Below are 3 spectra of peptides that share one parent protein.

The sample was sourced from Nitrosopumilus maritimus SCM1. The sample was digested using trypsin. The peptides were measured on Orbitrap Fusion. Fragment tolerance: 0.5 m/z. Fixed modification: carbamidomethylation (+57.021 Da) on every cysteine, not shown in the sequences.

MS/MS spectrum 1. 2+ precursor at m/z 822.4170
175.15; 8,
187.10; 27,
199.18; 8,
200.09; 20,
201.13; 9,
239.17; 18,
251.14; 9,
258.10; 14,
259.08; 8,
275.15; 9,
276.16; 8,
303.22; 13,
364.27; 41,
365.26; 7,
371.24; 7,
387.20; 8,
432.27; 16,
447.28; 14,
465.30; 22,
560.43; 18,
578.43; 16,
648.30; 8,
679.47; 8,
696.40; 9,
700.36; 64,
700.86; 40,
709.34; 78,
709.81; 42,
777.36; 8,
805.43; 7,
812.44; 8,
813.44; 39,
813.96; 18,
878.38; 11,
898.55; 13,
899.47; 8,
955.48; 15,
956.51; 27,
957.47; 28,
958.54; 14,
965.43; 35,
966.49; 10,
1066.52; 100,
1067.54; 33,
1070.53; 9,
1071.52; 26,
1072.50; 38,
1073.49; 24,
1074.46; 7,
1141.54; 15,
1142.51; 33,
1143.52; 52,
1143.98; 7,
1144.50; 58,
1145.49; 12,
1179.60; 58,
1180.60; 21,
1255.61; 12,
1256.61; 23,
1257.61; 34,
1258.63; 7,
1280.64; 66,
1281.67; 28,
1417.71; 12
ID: IIHTITSTETDEQR
Estimated confidence: very strong
Lower-ranked matches: none found
Matched peaks: 175.15 (y1 +R), 303.22 (y2 +Q), 432.27 (y3 +E), 648.30 (y5 +TD), 777.36 (y6 +E), 878.38 (y7 +T), 965.43 (y8 +S), 1066.52 (y9 +T), 1179.60 (y10 +I), 1280.64 (y11 +T), 1417.71 (y12 +H), 709.34 (y12++), 364.27 (b3 +IIH), 465.30 (b4 +T), 578.43 (b5 +I), 679.47 (b6 +T), 447.28 (b4-H2O), 560.43 (b5-H2O), 199.18 (a2), 813.44 (p-H2O++), 365.26 (b3 isotope), 966.49 (y8 isotope), 1067.54 (y9 isotope), 1180.60 (y10 isotope), 1281.67 (y11 isotope)

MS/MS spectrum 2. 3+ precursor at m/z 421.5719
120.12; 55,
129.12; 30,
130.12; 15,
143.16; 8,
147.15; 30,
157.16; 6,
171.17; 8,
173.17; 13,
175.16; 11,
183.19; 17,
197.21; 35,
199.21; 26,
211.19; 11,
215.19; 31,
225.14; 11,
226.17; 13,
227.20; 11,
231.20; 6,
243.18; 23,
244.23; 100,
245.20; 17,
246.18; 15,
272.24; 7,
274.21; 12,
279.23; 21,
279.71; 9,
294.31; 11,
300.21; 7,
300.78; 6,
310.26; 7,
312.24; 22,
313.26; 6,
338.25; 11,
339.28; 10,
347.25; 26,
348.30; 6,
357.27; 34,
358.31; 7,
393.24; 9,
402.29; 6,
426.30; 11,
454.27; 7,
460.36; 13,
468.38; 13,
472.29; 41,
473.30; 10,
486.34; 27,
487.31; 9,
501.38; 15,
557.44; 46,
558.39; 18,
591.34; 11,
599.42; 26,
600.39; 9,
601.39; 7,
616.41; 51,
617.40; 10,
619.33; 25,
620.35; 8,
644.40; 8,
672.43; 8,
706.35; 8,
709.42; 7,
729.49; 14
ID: KLDDFSPITVK
Estimated confidence: very strong
Lower-ranked matches: none found
Matched peaks: 147.15 (y1 +K), 246.18 (y2 +V), 347.25 (y3 +T), 460.36 (y4 +I), 557.44 (y5 +P), 279.23 (y5++), 644.40 (y6 +S), 357.27 (b3 +KLD), 472.29 (b4 +D), 619.33 (b5 +F), 310.26 (b5++), 706.35 (b6 +S), 402.29 (b7++ +P), 129.12 (y1-H2O), 393.24 (b7-H2O++), 120.12 (F immonium), 358.31 (b3 isotope), 473.30 (b4 isotope), 558.39 (y5 isotope), 620.35 (b5 isotope)

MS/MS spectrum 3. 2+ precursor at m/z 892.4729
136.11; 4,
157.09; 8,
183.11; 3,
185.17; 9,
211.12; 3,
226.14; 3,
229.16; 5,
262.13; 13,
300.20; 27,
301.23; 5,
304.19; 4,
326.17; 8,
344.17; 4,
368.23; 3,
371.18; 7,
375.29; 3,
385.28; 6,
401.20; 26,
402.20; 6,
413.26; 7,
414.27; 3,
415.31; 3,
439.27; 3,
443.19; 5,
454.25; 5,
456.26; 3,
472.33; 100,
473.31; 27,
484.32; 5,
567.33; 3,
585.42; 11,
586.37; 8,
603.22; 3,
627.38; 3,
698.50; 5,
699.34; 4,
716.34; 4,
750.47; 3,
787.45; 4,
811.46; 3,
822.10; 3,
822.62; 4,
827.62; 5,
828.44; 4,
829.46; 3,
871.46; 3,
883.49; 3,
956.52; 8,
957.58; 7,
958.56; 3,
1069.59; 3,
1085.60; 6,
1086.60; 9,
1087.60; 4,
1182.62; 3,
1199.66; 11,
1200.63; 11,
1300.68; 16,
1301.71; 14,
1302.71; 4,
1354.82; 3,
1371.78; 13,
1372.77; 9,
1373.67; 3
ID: ALDLATNEEEIIPIDK
Estimated confidence: very strong
Lower-ranked matches: none found
Matched peaks: 262.13 (y2 +DK), 375.29 (y3 +I), 472.33 (y4 +P), 698.50 (y6 +II), 827.62 (y7 +E), 956.52 (y8 +E), 1085.60 (y9 +E), 1300.68 (y11 +TN), 1371.78 (y12 +A), 185.17 (b2 +AL), 300.20 (b3 +D), 413.26 (b4 +L), 484.32 (b5 +A), 828.44 (b8 +TNE), 1086.60 (b10 +EE), 454.25 (y4-H2O), 811.46 (b8-NH3), 1069.59 (b10-NH3), 157.09 (a2), 385.28 (a4), 456.26 (a5), 585.42 (y5 or b6), 1199.66 (y10 or b11), 883.49 (p-H2O++), 473.31 (y4 isotope), 1087.60 (b10 isotope), 1301.71 (y11 isotope), 1372.77 (y12 isotope)

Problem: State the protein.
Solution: Metal dependent phosphohydrolase (Nmar_1210, A9A5V1).

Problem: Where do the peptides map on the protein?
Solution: IIHTITSTETDEQR (197-210), ALDLATNEEEIIPIDK (251-266), KLDDFSPITVK (391-401).

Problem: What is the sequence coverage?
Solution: Coverage: 41 of 434 residues, 9%.